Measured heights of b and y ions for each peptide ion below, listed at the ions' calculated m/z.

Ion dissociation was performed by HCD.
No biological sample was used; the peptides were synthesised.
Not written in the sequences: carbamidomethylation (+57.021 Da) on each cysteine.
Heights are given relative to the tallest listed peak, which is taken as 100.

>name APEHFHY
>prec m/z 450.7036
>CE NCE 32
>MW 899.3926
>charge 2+
M/Z	RelativeIntensity	ion
169.097	15	b2
182.081	31	y1
298.140	2	b3
302.137	12	y4^2
319.140	73	y2
360.167	5	b6^2
366.659	1	y5^2
415.185	100	y6^2
435.199	3	b4
466.208	26	y3
582.267	5	b5
603.267	34	y4
719.326	4	b6
732.310	31	y5
829.363	14	y6
END

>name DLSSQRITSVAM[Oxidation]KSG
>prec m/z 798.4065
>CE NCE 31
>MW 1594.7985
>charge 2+
M/Z	RelativeIntensity	ion
229.118	23	b2
291.166	77	y3
316.150	8	b3
438.202	31	y4
509.239	31	y5
608.307	8	y6
640.835	8	y12^2
684.351	15	y13^2
687.342	15	b6
695.339	15	y7
740.893	31	y14^2
760.891	77	b14^2
796.387	8	y8
800.426	23	b7
901.474	38	b8
988.506	31	b9
1087.574	100	b10
1158.611	100	b11
1305.647	77	b12
END

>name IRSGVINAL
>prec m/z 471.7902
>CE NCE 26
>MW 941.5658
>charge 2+
M/Z	RelativeIntensity	ion
132.102	48	y1
203.139	63	y2
270.192	9	b2
313.703	9	b6^2
317.182	18	y3
357.224	4	b3
370.724	77	b7^2
406.243	72	b8^2
414.246	4	b4
430.266	5	y4
513.314	73	b5
626.398	78	b6
673.388	1	y7
740.441	100	b7
811.478	57	b8
829.489	2	y8
END